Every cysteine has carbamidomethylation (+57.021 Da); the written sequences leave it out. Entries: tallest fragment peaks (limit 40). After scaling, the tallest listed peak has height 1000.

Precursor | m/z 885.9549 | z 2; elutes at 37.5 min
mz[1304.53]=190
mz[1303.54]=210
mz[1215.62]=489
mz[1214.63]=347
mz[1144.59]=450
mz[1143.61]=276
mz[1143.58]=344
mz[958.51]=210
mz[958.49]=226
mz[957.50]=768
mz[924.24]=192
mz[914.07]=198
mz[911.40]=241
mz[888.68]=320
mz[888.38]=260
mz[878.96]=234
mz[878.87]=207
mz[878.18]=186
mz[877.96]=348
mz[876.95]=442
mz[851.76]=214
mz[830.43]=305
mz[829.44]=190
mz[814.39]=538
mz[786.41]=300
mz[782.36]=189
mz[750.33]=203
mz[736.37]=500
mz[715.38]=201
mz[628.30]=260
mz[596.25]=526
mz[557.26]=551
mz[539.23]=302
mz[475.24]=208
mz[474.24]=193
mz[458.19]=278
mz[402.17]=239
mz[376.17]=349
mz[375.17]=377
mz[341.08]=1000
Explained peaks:
y3 +EAR 375.17
y4 +V 474.24
y7 +AGL 715.38
y8 +N 829.44
y9 +Q 957.50
y10 +W 1143.58
y11 +A 1214.63
y14^2 +TGV 736.37
b5 458.19
b6 +V 557.26
b7 +A 628.30
b8 +W 814.39
b6-H2O 539.23
y15^2 or a8 786.41
parent-H2O^2 876.95
y9 M+1 958.49
Proposed peptide: EAVTGVAWQNAGLVEAR (firm, 99%)
Chemical formula: C77H123N23O25; Mass error: -6.1 ppm; Share of listed intensity explained: 45%; Backbone bonds with an ion: 9 of 16; Source protein: Chloroplast light-harvesting protein CP29 Lhcb4 (A4QPH7); Measured neutral mass: 1769.895 Da

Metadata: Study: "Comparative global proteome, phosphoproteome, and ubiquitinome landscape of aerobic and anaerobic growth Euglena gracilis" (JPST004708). Sample from Euglena gracilis. Sample details: strain: NIES-48; material: cells; treatment: anaerobic (sealed, dark, no shaking, 2 days); medium: nitrogen-free modified Cramer-Myers medium pH 3.5; extract: K-epsilon-GG ubiquitin remnant peptide enrichment; method: timsTOF HT, 60 min gradient, DDA. Enzyme: trypsin. The fragment scans are low resolution (about ±0.5 m/z).